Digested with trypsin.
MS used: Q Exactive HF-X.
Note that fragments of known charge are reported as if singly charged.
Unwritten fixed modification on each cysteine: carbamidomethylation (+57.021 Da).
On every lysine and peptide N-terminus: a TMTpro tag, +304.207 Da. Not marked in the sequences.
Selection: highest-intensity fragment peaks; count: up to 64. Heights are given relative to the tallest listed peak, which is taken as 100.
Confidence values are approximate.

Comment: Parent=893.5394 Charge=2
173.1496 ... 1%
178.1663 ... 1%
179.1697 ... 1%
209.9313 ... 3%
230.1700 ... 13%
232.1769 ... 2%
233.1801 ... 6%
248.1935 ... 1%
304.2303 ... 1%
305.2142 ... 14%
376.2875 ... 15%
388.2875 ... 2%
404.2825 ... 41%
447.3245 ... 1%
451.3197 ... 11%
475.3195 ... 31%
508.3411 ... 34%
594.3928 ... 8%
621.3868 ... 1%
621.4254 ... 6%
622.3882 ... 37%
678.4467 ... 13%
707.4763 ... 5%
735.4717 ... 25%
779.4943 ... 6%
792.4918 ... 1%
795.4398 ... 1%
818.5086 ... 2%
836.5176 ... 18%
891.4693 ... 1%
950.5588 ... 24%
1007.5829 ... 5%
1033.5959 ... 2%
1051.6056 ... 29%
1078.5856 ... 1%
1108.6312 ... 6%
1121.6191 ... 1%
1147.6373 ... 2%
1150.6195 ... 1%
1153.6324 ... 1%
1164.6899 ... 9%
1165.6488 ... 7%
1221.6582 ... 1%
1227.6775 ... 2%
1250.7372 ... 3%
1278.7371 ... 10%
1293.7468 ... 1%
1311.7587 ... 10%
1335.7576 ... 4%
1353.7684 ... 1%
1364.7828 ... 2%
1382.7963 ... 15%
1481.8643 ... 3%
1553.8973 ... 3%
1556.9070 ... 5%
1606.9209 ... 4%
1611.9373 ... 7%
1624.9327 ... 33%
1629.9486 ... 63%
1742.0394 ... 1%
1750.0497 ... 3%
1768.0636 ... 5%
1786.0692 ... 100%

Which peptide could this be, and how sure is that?
VAFITGGGTGIGK - high

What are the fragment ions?
305.2142  whole tag
376.2875  a(1)
404.2825  b(1)
447.3245  a(2)
451.3197  y(1)
475.3195  b(2)
508.3411  y(2)
594.3928  a(3)
621.4254  y(3)
622.3882  b(3)
678.4467  y(4)
707.4763  a(4)
735.4717  b(4)
779.4943  y(5)
818.5086  b(5)-H2O
836.5176  b(5)
950.5588  b(7)
1007.5829  b(8)
1033.5959  y(9)-H2O
1051.6056  y(9)
1108.6312  b(9)
1147.6373  b(10)-H2O
1164.6899  y(10)
1165.6488  b(10)
1250.7372  a(11)
1278.7371  b(11)
1293.7468  y(11)-H2O
1311.7587  y(11)
1335.7576  b(12)
1364.7828  y(12)-H2O
1382.7963  y(12)
1786.0692  p